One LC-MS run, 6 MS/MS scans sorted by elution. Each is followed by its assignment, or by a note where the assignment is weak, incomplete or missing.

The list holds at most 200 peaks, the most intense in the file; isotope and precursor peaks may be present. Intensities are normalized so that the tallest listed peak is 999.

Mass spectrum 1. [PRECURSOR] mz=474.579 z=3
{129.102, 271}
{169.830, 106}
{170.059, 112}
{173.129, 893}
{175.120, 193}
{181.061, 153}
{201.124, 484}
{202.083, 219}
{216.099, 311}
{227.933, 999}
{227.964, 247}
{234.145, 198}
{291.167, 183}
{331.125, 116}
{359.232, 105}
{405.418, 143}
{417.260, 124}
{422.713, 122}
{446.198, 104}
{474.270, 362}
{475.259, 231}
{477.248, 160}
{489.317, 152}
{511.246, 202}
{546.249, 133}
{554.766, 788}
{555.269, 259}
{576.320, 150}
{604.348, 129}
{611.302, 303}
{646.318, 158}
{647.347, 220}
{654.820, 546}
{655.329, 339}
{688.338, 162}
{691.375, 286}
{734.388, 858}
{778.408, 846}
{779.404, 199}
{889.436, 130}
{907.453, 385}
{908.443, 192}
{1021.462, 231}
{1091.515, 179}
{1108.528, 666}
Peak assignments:
  173.13 a2
  778.41 y7
  554.77 y10 2+
  1108.53 y10
  654.82 y12 2+
  201.12 b2
  907.45 y8
  611.30 y11 2+
  691.38 y6
  129.10 y1-H2O
  555.27 y10 2+ isotope
  202.08 int. SN
  511.25 y9 2+
  234.15 y2
  1091.52 y10-NH3
  646.32 y12-NH3 2+
  489.32 y4
  546.25 y10-NH3 2+
  889.44 y8-H2O
  604.35 y5
  331.13 int. SNE
  446.20 int. SSN(+0.98)R
Putative peptide: ISLSNESSN(+0.98)RVSK
Confidence: 99%
Could also be: n/a

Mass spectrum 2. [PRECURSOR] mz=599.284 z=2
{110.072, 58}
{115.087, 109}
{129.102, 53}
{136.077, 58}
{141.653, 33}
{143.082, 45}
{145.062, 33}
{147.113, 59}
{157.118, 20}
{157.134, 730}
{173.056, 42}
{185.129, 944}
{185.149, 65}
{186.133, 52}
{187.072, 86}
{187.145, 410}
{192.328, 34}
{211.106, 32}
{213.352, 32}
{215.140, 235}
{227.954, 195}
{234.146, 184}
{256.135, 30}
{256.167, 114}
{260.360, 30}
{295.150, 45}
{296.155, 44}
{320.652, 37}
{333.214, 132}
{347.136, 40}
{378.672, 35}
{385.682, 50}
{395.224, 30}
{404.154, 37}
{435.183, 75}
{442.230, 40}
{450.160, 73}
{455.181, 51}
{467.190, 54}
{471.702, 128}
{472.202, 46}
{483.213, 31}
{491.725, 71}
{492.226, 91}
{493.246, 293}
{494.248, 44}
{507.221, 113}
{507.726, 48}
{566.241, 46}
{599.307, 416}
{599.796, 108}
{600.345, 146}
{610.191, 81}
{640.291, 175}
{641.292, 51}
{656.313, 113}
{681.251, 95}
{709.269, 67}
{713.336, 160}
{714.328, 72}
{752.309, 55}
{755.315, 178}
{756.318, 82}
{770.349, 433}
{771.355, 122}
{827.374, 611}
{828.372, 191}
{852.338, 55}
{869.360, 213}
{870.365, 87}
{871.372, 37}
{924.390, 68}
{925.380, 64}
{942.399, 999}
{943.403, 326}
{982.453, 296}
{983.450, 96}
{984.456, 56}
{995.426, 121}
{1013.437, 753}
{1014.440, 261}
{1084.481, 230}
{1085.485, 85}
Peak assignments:
  942.40 y9
  185.13 b2
  1013.44 y10
  157.13 a2
  827.37 y8
  770.35 y7
  943.40 y9 isotope
  493.25 y4
  1014.44 y10 isotope
  1084.48 y11
  828.37 y8 isotope
  234.15 y2
  713.34 y6
  333.21 y3
  471.70 y9 2+
  771.36 y7 isotope
  995.43 y10-H2O
  256.17 b3
  656.31 y5
  507.22 y10 2+
  115.09 int. AA-CO
  187.07 int. AN(+0.98)
  1085.49 y11 isotope
  924.39 y9-H2O
  925.38 y9-NH3
  147.11 y1
  136.08 imm Y
  129.10 y1-H2O
  186.13 b2 isotope
  385.68 y7 2+
  507.73 y10 2+ isotope
  472.20 y9 2+ isotope
  143.08 int. AA
  494.25 y4 isotope
  173.06 int. N(+0.98)G
  145.06 int. N(+0.98)G-CO
Putative peptide: IAAN(+0.98)GGGYC(+57.02)VSK
Confidence: 50%
Could also be: LAAN(+0.98)GGGYC(+57.02)VSK, probability 50%

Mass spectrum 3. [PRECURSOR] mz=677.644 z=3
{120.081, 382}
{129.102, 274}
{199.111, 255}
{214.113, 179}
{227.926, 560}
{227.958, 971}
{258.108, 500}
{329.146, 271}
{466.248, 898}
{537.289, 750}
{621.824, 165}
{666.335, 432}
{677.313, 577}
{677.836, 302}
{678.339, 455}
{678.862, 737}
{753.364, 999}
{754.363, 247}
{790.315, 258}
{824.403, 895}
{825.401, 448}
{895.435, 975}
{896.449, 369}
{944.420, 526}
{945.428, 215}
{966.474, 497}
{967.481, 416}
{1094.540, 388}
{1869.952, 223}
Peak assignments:
  753.36 y7
  895.44 y9
  466.25 y4
  824.40 y8
  537.29 y5
  258.11 b3-H2O
  966.47 y10
  825.40 y8 isotope
  666.34 y6
  967.48 y10 isotope
  1094.54 y11
  120.08 imm F
  329.15 b4-H2O
  790.32 b8
  754.36 y7 isotope
Putative peptide: SSTAQDEAFQAAASEAPGHR
Confidence: 90%
Could also be: n/a

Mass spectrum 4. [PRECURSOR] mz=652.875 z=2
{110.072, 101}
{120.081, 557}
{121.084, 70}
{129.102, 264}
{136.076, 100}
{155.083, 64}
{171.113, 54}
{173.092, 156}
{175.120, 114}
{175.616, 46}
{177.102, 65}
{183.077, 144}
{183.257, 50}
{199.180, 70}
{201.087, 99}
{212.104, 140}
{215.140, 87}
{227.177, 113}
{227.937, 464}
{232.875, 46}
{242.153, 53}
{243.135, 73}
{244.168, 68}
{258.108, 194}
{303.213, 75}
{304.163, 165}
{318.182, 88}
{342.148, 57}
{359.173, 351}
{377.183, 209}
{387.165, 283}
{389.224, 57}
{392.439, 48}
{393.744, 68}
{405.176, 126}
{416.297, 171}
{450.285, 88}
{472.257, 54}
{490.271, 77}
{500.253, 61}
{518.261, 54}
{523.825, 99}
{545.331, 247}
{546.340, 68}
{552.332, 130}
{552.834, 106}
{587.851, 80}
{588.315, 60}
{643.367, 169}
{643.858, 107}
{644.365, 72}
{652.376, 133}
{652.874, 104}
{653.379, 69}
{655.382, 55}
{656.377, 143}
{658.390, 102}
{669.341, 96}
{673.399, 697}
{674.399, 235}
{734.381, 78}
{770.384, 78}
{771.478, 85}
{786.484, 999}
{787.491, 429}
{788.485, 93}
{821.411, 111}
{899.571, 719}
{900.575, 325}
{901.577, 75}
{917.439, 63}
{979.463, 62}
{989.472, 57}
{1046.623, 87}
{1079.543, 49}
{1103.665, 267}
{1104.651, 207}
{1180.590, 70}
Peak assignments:
  786.48 y6
  899.57 y7
  673.40 y5
  120.08 imm F
  787.49 y6 isotope
  900.58 y7 isotope
  387.17 b4-H2O
  1103.67 y9
  129.10 y1-H2O
  545.33 y4
  674.40 y5 isotope
  377.18 a4
  258.11 b3
  416.30 y3
  643.37 precursor-H2O 2+
  173.09 a2
  183.08 b2-H2O
  656.38 y5-NH3
  652.38 precursor 2+
  552.33 y9 2+
  405.18 b4
  227.18 int. LL
  643.86 precursor-NH3 2+
  552.83 y9 2+ isotope
  652.87 precursor 2+ isotope
  523.83 y8 2+
  201.09 b2
  450.29 y7 2+
  318.18 int. GFL
  1046.62 y8
  215.14 int. EL-CO
  587.85 y10 2+
  303.21 y2
  901.58 y7 2nd isotope
  243.14 int. EL
  644.37 precursor-NH3 2+ isotope
  121.08 imm F isotope
  199.18 int. LL-CO
  653.38 precursor 2+ 2nd isotope
  393.74 y6 2+
  500.25 b5-H2O
  655.38 y5-H2O
  518.26 b5
Putative peptide: EAGFLLQELRK as its M+1 isotope
Confidence: 99%
Could also be: n/a

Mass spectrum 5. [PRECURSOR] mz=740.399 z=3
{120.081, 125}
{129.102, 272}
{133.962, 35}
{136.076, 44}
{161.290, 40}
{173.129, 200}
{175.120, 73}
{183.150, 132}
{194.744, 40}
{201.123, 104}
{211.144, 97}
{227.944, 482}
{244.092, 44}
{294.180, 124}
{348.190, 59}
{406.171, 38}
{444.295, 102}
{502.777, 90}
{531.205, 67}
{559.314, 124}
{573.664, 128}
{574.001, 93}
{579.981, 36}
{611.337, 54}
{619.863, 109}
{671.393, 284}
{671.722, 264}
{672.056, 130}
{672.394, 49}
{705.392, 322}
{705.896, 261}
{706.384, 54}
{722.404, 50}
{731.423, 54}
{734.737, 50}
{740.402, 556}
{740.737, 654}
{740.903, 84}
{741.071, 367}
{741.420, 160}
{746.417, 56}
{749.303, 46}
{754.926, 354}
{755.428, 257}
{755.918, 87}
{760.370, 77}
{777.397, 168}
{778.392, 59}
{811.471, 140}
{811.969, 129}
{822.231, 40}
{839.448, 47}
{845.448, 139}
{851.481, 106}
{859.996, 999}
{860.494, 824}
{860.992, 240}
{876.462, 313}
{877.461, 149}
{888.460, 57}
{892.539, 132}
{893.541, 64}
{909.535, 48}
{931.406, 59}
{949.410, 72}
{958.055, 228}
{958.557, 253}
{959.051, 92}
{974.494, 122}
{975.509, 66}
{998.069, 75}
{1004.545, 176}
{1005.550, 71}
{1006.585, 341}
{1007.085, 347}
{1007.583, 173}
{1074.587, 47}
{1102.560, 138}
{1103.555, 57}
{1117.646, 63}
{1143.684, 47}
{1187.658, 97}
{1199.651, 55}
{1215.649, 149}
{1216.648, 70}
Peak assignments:
  740.74 precursor 3+ isotope
  740.40 precursor 3+
  741.07 precursor 3+ 2nd isotope
  876.46 y7
  1004.55 y8
  777.40 y6
  877.46 y7 isotope
  1215.65 b10
  845.45 b7
  1102.56 b9
  120.08 imm F
  559.31 y5
  974.49 b8
  444.30 y4
  502.78 y8 2+
  760.37 y6-NH3
  175.12 y1
  1005.55 y8 isotope
  1216.65 b10 isotope
  1117.65 y9
  1103.56 b9 isotope
  888.46 b14 2+
  734.74 precursor-NH3 3+
  1074.59 y17 2+
Putative peptide: AIFRIEDEQLKVW(+31.99)DVIGR
Confidence: 90%
Could also be: n/a

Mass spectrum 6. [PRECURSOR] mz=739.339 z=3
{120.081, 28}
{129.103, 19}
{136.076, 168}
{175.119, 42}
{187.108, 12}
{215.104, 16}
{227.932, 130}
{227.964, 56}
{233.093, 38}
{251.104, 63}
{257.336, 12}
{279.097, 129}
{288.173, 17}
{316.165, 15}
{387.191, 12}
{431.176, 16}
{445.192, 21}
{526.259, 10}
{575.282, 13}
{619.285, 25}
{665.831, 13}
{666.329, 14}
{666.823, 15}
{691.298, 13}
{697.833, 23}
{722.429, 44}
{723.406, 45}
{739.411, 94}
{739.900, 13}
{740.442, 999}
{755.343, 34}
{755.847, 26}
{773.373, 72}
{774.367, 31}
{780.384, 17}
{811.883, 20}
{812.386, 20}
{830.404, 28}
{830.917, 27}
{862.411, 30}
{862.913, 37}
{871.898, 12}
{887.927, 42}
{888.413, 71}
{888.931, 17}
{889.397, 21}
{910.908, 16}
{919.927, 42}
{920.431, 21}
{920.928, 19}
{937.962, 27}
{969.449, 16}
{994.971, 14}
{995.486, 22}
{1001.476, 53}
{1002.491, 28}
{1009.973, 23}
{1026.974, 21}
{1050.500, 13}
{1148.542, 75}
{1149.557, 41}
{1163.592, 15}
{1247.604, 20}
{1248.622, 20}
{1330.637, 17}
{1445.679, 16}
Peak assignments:
  136.08 imm Y
  279.10 b2
  1148.54 y8
  773.37 y5
  888.41 y6
  251.10 a2
  1001.48 y7
  919.93 y14 2+
  175.12 y1
  887.93 y14-CH4SO 2+
  862.91 y13 2+ isotope
  755.34 y11 2+
  862.41 y13 2+
  120.08 imm F
  755.85 y11 2+ isotope
  619.29 y4-NH3
  697.83 y10 2+
  445.19 int. DTLD
  920.43 y14 2+ isotope
  1026.97 y16 2+
  812.39 y12 2+ isotope
  811.88 y12 2+
  1247.60 y9
  920.93 y14 2+ 2nd isotope
  910.91 y14-H2O 2+
  969.45 y15 2+
  215.10 int. DV
  1445.68 y11-CH4SO
  431.18 int. DVDT
  666.33 y10-CH4SO 2+ isotope
  994.97 y16-CH4SO 2+
  665.83 y10-CH4SO 2+
  187.11 int. DV-CO
  387.19 y5 2+
Putative peptide: YDVDTLDM(+15.99)VFLDHW(+31.99)KDR
Confidence: 85%
Could also be: none of these, probability 15%

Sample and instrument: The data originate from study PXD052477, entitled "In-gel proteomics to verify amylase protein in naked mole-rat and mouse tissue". Organisms in this study: Mus musculus and Heterocephalus glaber. Tissue homogenized in RIPA, SDS-PAGE, gel bands (22-65 kDa) excised, reduced, alkylated, trypsin digested, StageTip cleanup; nanoLC C18 on Orbitrap Exploris 480 with FAIMS (-40/-60 V), DDA top 12. Conditions of this sample: extract: in-gel tryptic digest. The sample was digested using trypsin. Fragmentation was carried out by HCD, with Orbitrap Exploris 480 as the instrument.